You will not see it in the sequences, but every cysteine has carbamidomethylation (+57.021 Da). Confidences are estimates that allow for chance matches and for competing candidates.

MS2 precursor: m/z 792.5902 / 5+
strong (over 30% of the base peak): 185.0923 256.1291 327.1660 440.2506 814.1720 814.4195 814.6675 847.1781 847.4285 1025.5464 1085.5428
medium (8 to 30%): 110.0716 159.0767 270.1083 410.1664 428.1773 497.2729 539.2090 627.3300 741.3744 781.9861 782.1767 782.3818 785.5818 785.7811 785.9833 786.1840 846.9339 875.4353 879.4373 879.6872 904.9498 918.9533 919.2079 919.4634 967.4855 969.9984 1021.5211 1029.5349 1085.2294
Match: EGTGTEMPMIGDRVFVHYTGWLLDGTKFDSSLDRK (60%)
Interpreted peaks: 919.4634: y(16)^2; 627.3300: y(11)^2; 270.1083: b(3)-18; 110.0716: Imm-H; 967.4855: y(8); 428.1773: b(5)-18; 1085.2294: y(28)^3; 969.9984: y(17)^2; 741.3744: y(13)^2; 159.0767: a(2)

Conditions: Organism of origin: Homo sapiens. Recorded for this sample: extract: whole proteome; method: triplex SILAC (light/medium/heavy), basic reversed-phase fractionation, Q Exactive; silac mix: light DMSO, medium lenalidomide 1 uM, heavy lenalidomide 10 uM; fraction: 06. Protease for the digest: trypsin. The data were collected using HCD fragmentation.